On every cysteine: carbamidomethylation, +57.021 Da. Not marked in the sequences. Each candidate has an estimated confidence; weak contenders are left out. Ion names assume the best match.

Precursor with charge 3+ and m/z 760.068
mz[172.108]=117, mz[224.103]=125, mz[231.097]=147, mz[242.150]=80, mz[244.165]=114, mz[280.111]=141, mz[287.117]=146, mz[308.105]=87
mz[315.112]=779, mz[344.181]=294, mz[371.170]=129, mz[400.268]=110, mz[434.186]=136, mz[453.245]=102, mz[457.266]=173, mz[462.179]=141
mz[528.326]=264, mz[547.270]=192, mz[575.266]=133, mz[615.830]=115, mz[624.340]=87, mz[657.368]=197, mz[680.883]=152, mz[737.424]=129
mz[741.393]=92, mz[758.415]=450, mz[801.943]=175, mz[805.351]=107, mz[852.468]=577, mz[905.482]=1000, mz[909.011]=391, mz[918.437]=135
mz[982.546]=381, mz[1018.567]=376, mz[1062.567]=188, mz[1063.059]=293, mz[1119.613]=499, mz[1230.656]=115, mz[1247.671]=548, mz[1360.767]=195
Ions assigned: 231.10 = internal-TE, 242.15 = internal-IQ, 244.17 = y2, 280.11 = internal-CF-28, 287.12 = a3, 308.11 = internal-CF, 315.11 = b3, 344.18 = internal-LTE, 400.27 = y3, 434.19 = a4, 453.25 = y7^2, 457.27 = internal-LTEL, 462.18 = b4, 528.33 = y4, 547.27 = a5, 575.27 = b5, 615.83 = y10-17^2, 624.34 = y10^2, 657.37 = y5, 680.88 = y11^2, 737.42 = y12^2, 741.39 = y6-17, 758.42 = y6, 801.94 = y13^2, 805.35 = b7, 852.47 = y14^2, 905.48 = y7, 909.01 = y15^2, 918.44 = b8, 982.55 = y16^2, 1018.57 = y8, 1062.57 = y17^2, 1063.06 = y17^2 iso1, 1119.61 = y9, 1230.66 = y10-17, 1247.67 = y10, 1360.77 = y11
Peptide: GPCFLTELIQTIFTEQRPK [99%]
PTMs: only the fixed ones
Calculated monoisotopic mass: 2277.1827 Da
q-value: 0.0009
Protein's organism: Nematostella vectensis

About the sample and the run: The material is from Nematostella vectensis. Digestion protease: trypsin. Instrument: Q Exactive (fragmentation by HCD).